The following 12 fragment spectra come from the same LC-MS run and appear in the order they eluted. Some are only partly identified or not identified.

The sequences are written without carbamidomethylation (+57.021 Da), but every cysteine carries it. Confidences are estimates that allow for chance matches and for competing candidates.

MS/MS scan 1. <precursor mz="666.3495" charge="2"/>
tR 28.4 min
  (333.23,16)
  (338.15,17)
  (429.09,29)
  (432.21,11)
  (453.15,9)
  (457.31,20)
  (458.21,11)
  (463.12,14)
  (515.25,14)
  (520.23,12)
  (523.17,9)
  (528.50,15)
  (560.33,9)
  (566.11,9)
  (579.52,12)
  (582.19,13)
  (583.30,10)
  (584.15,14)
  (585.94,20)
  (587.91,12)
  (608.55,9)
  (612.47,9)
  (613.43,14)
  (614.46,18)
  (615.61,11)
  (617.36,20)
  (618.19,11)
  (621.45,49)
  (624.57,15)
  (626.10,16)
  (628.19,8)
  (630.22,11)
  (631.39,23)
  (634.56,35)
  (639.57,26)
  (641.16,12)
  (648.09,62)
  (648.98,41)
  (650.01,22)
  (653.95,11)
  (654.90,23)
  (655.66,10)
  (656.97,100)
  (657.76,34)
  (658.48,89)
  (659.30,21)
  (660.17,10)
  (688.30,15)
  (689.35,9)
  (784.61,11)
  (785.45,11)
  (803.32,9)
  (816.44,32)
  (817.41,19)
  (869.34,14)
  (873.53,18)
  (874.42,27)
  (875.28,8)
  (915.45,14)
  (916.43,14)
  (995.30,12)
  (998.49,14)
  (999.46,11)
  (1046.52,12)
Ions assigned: 333.23 is y3+ +SAR, 432.21 is y4+ +V, 560.33 is y5+ +Q, 688.30 is y6+ +Q, 816.44 is y7+ +Q, 915.45 is y8+ +V, 1046.52 is y9+ +M, 587.91 is y10++ +Q, 515.25 is b5+, 998.49 is b9+, 656.97 is precursor-H2O++, 817.41 is y7+ isotope, 999.46 is b9+ isotope
Top hit: VGQMVQQQVSAR isolated at M+1 (0.99)
Molecular formula: C54H95N19O18S
Matched intensity: 22%
Order not shown by the fragments: V1-G2, S10-R12

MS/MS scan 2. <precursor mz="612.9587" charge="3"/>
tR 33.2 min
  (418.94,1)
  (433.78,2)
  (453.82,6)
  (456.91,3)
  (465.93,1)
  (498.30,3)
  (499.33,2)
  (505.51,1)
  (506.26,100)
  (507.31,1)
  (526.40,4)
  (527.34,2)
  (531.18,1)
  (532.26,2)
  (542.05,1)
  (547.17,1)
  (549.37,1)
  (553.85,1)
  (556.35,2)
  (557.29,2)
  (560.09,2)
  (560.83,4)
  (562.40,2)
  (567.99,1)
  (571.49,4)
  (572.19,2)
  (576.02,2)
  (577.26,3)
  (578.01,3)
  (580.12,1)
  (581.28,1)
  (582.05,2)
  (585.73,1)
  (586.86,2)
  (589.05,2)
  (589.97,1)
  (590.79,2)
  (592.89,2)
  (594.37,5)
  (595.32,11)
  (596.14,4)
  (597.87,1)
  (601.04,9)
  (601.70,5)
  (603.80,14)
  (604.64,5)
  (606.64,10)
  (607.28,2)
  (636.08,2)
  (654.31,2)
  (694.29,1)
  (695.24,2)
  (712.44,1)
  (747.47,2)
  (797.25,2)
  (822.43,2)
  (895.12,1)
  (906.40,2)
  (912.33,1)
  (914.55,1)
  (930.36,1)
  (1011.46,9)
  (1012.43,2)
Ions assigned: 695.24 is y5+, 453.82 is y7++ +PN, 571.49 is b11++, 456.91 is b9-H2O++, 606.64 is precursor-H2O+++
Top hit: ENVAHHAGNPNFEMIR isolated at M+1 (0.40) / something unlisted (0.60)

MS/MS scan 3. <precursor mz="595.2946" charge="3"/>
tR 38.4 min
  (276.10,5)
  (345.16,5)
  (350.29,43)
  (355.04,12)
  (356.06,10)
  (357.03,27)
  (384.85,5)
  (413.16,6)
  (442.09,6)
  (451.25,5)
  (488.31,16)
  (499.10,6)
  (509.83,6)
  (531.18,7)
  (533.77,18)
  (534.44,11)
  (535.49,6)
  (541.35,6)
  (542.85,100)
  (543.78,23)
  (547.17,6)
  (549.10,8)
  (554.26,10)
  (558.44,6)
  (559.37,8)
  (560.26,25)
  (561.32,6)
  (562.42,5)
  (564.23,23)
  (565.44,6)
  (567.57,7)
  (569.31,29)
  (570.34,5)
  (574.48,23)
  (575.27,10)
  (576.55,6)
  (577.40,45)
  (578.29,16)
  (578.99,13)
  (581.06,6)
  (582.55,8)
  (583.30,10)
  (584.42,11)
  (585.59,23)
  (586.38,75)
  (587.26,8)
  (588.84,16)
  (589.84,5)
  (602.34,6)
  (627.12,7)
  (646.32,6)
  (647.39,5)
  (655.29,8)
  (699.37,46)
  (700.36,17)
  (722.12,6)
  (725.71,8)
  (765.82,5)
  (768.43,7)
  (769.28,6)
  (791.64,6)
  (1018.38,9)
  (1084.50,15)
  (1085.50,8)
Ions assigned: 345.16 is y3+ +PTK, 531.18 is y5+ +GE, 602.34 is y6+ +A, 699.37 is y7+ +P, 350.29 is y7++, 451.25 is y9++ +SD, 584.42 is b5+, 384.85 is b7++ +AI, 1084.50 is b10+ +NSD, 542.85 is b10++, 533.77 is b10-H2O++, 582.55 is b11-H2O++, 700.36 is y7+ isotope, 1085.50 is b10+ isotope
Top hit: FLDHAAINSDPAGEPTK isolated at M+1 (0.99)
Molecular formula: C78H119N21O27
Matched intensity: 32%
Order not shown by the fragments: F1-A5, A6-I7, S9-D10, G13-E14, P15-K17

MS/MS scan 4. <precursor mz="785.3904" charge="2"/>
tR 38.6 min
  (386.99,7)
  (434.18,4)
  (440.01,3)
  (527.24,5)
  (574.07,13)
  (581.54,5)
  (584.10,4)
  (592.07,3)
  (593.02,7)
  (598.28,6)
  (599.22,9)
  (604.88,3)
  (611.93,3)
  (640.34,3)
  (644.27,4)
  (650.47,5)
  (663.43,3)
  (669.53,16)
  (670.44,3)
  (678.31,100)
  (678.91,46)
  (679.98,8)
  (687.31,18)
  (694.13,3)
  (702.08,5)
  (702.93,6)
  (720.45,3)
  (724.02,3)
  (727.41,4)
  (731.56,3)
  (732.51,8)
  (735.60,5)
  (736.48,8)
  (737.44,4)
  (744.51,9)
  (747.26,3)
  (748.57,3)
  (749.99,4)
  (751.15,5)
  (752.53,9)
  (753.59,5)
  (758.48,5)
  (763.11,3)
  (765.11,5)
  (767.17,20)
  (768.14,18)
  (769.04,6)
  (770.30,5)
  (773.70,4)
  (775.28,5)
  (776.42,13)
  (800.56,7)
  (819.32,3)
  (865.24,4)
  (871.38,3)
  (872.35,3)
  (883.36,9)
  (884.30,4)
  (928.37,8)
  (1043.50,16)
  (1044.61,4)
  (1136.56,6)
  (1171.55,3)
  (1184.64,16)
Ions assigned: 434.18 is y4+, 687.31 is y7+ +GPV, 871.38 is y9+ +AL, 928.37 is y10+ +G, 1043.50 is y11+ +N[Deamidated], 1171.55 is y12+ +Q, 678.31 is y14++ +PS, 527.24 is b5+, 770.30 is b8+ +N[Deamidated]GA, 883.36 is b9+ +L, 1136.56 is b12+ +GPV, 669.53 is y14-H2O++, 776.42 is precursor-H2O++, 884.30 is b9+ isotope, 1044.61 is y11+ isotope
Top hit: VDPSQN[Deamidated]GALGPVATDK (0.98)
Molecular formula: C66H108N18O26
Matched intensity: 40%
Order not shown by the fragments: V1-D2, P3-S4, G10-V12, A13-K16

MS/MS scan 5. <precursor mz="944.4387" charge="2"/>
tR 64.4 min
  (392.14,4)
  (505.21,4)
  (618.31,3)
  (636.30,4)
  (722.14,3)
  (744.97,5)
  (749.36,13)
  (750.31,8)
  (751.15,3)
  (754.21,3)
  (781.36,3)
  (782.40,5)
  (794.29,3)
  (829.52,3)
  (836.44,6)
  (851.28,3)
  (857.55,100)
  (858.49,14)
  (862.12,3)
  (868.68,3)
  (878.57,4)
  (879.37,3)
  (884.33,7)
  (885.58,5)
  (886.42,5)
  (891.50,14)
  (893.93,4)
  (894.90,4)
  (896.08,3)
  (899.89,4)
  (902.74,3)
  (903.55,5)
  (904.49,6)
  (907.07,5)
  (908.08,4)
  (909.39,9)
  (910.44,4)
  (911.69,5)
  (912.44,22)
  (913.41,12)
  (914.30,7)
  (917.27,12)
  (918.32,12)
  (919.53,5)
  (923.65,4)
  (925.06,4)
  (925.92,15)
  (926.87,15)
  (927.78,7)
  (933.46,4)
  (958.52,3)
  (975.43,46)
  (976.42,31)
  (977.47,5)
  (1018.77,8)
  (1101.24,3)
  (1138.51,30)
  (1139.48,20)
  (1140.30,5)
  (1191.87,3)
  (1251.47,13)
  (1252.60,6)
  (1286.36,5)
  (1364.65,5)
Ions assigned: 975.43 is y10+, 1138.51 is y11+ +Y, 1251.47 is y12+ +L, 1364.65 is y13+ +L, 392.14 is b3+ +MPY, 636.30 is b5+ +ML, 749.36 is b6+ +L, 912.44 is b7+ +Y, 505.21 is b4-H2O+, 618.31 is b5-H2O+, 750.31 is b6+ isotope, 913.41 is b7+ isotope, 976.42 is y10+ isotope, 1139.48 is y11+ isotope, 1252.60 is y12+ isotope
Top hit: MPYMLLYPNTSDAGGEK isolated at M+1 (0.90)
Molecular formula: C83H127N19O27S2
Matched intensity: 38%
Order not shown by the fragments: M1-Y3, P8-K17

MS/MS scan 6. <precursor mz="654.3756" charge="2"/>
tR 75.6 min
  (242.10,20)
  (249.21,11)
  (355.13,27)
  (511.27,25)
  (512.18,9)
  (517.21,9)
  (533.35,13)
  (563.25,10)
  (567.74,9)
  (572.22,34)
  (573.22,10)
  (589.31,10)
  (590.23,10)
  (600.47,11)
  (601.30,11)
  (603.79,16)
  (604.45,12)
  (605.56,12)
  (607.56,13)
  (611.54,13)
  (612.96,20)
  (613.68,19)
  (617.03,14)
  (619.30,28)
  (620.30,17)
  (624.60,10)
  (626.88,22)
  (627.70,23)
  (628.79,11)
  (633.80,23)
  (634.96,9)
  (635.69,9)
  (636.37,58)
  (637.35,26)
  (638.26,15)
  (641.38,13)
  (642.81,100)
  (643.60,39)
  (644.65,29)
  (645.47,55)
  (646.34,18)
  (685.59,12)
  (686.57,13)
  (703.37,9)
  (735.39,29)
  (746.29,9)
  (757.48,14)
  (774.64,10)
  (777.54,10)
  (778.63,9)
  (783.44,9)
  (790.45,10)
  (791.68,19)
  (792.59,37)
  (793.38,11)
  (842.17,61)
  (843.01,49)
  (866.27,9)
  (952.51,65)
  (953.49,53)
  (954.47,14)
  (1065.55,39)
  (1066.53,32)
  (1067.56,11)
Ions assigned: 572.22 is y4+, 952.51 is y8+, 1065.55 is y9+ +L, 533.35 is y9++, 242.10 is b2+ +LQ, 355.13 is b3+ +L, 636.37 is b6+ +PAL, 735.39 is b7+ +V, 619.30 is b6-NH3+, 573.22 is y4+ isotope, 637.35 is b6+ isotope, 1066.53 is y9+ isotope
Top hit: LQLPALVYDFK isolated at M+1 (0.30) / something unlisted (0.70)

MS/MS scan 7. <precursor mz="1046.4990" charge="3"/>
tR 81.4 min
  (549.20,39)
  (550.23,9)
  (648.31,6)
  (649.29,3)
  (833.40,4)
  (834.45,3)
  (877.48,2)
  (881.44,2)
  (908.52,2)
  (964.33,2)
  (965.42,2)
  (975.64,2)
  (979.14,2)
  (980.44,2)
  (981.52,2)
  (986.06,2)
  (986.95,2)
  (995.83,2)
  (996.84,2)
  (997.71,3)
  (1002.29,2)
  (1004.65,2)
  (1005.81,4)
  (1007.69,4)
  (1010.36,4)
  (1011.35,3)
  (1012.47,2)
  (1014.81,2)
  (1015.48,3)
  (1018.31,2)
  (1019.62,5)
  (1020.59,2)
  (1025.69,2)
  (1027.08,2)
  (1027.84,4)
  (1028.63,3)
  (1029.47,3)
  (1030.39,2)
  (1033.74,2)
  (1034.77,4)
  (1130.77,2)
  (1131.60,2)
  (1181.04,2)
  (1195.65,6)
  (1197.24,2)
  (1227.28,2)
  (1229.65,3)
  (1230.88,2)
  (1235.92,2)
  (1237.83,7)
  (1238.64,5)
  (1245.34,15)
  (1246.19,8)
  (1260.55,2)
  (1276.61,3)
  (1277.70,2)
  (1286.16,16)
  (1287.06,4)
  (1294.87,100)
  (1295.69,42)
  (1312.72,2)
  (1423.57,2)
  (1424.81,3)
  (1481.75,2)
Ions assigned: 549.20 is y4+, 648.31 is y5+ +V, 1004.65 is y8+ +QEV, 980.44 is y16++, 1276.61 is b12+, 1423.57 is b13+ +F, 1195.65 is b21++, 1245.34 is b22++ +V, 1294.87 is b23++ +V, 1424.81 is b25++ +PY, 550.23 is y4+ isotope, 649.29 is y5+ isotope, 1277.70 is b12+ isotope
Top hit: GAVESVDDKFEVFYIDFGNQEVVPYNR isolated at M+1 (0.80) / something unlisted (0.20)

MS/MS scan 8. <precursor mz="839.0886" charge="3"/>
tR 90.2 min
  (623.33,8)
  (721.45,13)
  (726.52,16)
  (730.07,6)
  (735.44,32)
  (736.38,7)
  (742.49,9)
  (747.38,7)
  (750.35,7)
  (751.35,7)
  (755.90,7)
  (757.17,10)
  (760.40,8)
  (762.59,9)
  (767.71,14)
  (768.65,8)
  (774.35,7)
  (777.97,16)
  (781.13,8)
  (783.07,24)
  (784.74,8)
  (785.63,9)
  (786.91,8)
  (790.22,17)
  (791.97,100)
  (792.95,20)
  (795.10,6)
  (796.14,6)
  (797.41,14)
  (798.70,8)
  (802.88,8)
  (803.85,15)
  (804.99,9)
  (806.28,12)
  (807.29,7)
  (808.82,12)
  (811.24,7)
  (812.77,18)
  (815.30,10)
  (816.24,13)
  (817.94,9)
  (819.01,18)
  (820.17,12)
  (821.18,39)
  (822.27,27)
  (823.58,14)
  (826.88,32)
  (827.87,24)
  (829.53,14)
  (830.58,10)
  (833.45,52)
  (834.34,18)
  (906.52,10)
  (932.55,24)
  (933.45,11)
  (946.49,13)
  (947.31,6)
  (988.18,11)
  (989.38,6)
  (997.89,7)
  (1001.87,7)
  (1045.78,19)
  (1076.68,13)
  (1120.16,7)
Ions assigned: 623.33 is y5+, 833.45 is y7+ +PL, 932.55 is y8+ +V, 1045.78 is y9+ +L, 762.59 is y13++, 834.34 is y7+ isotope, 933.45 is y8+ isotope
Top hit: GFSGN[Deamidated]LYHDYTDVLVPLFLSTR (0.30) / GFSGNLYHDYTDVLVPLFLSTR isolated at M+1 (0.30) / something unlisted (0.40)
A deamidated peptide is hard to tell from a heavier isotope of the unmodified one.

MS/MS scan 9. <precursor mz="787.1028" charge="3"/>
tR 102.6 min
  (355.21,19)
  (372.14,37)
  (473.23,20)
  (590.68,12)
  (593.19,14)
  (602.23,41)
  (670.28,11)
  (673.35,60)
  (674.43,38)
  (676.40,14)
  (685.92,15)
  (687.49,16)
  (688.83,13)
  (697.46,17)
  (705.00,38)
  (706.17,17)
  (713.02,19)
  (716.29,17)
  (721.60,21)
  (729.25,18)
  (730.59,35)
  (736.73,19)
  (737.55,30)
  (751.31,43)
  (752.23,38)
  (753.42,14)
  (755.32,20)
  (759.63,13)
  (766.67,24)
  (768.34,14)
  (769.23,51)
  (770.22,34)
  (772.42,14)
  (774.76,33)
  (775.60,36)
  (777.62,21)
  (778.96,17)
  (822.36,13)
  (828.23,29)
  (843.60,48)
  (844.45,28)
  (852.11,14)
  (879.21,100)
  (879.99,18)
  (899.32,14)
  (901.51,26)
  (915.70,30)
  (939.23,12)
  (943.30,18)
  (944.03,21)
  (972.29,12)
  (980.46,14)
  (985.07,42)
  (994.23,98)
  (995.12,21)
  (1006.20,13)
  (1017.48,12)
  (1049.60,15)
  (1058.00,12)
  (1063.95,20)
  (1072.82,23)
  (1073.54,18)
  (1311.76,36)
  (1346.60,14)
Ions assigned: 372.14 is y3+ +QPK, 473.23 is y4+ +T, 602.23 is y5+ +E, 673.35 is y6+ +A, 899.32 is y8+ +LL, 915.70 is y16++, 1072.82 is y19++ +VSQ, 1346.60 is b12+, 730.59 is b13++ +L, 843.60 is b15++ +LL, 879.21 is b16++ +A, 994.23 is b18++ +ET, 1058.00 is b19++ +Q, 355.21 is y3-NH3+, 768.34 is y7-H2O+, 985.07 is b18-H2O++
Top hit: TIVSQYGQQILDLLLAETQPK isolated at M+1 (0.90)
Molecular formula: C106H176N26O34
Matched intensity: 37%
Order not shown by the fragments: T1-I2, V3-Q5, Y6-D12, P20-K21

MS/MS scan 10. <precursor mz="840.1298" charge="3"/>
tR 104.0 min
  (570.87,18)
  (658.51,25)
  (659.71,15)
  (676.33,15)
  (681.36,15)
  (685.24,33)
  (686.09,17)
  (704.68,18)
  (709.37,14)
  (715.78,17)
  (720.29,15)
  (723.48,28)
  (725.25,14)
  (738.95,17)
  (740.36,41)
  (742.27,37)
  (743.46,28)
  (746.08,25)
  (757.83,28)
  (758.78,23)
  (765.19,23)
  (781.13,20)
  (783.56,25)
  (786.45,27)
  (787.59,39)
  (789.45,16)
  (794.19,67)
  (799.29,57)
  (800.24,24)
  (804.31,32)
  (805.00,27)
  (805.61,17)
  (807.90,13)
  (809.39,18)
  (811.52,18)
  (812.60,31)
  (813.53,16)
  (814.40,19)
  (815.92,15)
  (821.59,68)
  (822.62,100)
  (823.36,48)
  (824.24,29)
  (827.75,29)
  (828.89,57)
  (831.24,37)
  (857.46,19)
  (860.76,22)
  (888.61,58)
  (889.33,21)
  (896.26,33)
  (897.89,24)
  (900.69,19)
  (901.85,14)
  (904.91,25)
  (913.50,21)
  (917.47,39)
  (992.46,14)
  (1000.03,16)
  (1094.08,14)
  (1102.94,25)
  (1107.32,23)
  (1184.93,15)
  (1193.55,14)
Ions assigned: 685.24 is y7+, 742.27 is y8+ +G, 799.29 is y9+ +G, 681.36 is b13++, 794.19 is b15++ +LL, 888.61 is b17++ +MG, 917.47 is b18++ +G, 1107.32 is b22++, 686.09 is y7+ isotope, 800.24 is y9+ isotope
Top hit: TVNLLGALHTVELLLMGGPPGETGK isolated at M+1 (0.45) / something unlisted (0.55)

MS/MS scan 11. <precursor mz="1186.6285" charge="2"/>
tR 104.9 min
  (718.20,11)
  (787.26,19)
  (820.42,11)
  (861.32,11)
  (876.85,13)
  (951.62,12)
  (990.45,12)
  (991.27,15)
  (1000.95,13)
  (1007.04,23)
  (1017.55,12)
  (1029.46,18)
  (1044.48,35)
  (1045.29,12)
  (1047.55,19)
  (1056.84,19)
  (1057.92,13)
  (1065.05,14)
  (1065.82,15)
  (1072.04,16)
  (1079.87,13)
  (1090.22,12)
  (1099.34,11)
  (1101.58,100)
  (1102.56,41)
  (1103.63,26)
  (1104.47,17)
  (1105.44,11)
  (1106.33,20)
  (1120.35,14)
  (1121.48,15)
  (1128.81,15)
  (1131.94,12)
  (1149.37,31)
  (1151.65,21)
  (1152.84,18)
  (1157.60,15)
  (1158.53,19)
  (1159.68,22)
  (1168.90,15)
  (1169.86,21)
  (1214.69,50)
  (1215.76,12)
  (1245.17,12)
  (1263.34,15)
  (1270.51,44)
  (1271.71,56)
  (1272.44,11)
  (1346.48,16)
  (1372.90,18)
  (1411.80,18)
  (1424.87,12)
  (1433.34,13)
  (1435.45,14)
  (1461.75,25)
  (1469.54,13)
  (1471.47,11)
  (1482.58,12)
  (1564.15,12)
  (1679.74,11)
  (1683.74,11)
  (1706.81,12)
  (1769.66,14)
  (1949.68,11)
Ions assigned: 820.42 is y6+, 1101.58 is y9+ +PAL, 1214.69 is y10+ +L, 1072.04 is y18++, 1128.81 is y19++ +L, 787.26 is b7+, 1029.46 is b9+ +LE, 1157.60 is b10+ +Q, 1270.51 is b11+ +L, 1679.74 is b15+, 1102.56 is y9+ isotope, 1215.76 is y10+ isotope
Top hit: DLDSQDLLEQLPALQQLLYR isolated at M+1 (0.85) / something unlisted (0.15)
Molecular formula: C105H171N27O35
Matched intensity: 29%
Order not shown by the fragments: D3-L7, L8-E9, P12-L14, Q16-R20

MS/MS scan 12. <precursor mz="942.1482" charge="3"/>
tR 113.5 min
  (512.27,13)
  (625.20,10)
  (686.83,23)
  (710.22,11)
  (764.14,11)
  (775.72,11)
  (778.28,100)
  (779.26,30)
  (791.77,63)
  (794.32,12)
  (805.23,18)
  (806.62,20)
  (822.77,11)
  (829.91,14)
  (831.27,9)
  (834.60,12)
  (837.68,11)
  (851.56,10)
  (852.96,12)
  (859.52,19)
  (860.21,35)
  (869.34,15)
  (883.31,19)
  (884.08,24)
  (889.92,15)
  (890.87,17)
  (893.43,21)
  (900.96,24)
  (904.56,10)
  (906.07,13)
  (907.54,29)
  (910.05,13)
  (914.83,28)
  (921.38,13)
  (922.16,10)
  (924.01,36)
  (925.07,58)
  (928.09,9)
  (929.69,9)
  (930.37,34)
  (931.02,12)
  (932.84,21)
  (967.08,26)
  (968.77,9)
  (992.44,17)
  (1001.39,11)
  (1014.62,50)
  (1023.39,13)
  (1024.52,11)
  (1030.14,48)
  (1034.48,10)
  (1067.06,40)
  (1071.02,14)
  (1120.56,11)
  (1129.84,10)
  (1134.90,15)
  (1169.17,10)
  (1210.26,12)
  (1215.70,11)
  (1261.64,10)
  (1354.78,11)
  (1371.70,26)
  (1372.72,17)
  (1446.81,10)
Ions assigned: 778.28 is y6+, 992.44 is y8+ +TL, 1120.56 is y9+ +Q, 805.23 is y13++, 1261.64 is y22++, 1215.70 is b12+, 967.08 is b18++, 1210.26 is b22++, 1014.62 is b19-H2O++, 779.26 is y6+ isotope
Top hit: ATESPSDTTLLVDLIFQTLPLYDDR isolated at M+1 (0.40) / something unlisted (0.60)

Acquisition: Digestion: trypsin. Fragment ions were generated by CID. Fragment m/z values are accurate only to about 0.5.